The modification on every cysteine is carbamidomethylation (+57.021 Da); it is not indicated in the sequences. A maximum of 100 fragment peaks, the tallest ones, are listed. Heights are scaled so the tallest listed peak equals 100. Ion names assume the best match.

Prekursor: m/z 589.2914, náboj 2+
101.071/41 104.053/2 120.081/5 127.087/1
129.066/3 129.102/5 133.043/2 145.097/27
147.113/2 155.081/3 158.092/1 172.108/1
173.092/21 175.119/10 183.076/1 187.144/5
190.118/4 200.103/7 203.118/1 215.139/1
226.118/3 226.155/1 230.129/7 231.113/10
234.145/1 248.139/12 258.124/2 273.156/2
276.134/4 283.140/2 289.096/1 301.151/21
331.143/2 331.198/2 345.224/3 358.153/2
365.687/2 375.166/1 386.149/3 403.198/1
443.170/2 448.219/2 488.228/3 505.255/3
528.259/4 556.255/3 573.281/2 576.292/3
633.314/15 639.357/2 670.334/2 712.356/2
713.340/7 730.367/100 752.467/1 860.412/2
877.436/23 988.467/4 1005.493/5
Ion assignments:
m/z 101.07: imm(Q)
m/z 120.08: imm(F)
m/z 129.07: internal-GA
m/z 133.04: imm(C(cam))
m/z 145.10: a2
m/z 155.08: b2-H2O
m/z 158.09: y1-NH3
m/z 172.11: internal-AQ-CO
m/z 173.09: b2
m/z 175.12: y1
m/z 200.10: internal-AQ
m/z 226.12: internal-PGA
m/z 248.14: internal-QF-CO
m/z 273.16: a3
m/z 276.13: internal-QF
m/z 283.14: b3-H2O
m/z 289.10: internal-GAC
m/z 301.15: b3
m/z 331.14: internal-CGL
m/z 345.22: y3
m/z 365.69: y7++
m/z 386.15: internal-PGAC
m/z 443.17: internal-PGACG
m/z 448.22: b4
m/z 488.23: y4-NH3
m/z 505.26: y4
m/z 556.26: internal-PGACGL
m/z 576.29: y5
m/z 633.31: y6
m/z 713.34: y7-NH3
m/z 730.37: y7
m/z 860.41: y8-NH3
m/z 877.44: y8
m/z 988.47: y9-NH3
m/z 1005.49: y9
Peptide candidates:
1. TAQFPGACGLR: very high, 99%
Mods: only the fixed ones
Molecular formula: C50H80N16O15S
Share of listed intensity explained: 85%
Cleavages seen: 8 of 10
Source protein: TAR DNA-binding protein 43 (TARDBP, Q13148)
Species: Homo sapiens

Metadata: In terms of species, the sample is from Homo sapiens. Recorded for this sample: clinical group: histologically normal; time: adult; material: monocytes; extract: basic reversed-phase peptide fractionation; method: basic reversed-phase fractionation, LTQ Orbitrap Velos; fraction: 06. Ion dissociation was performed by HCD.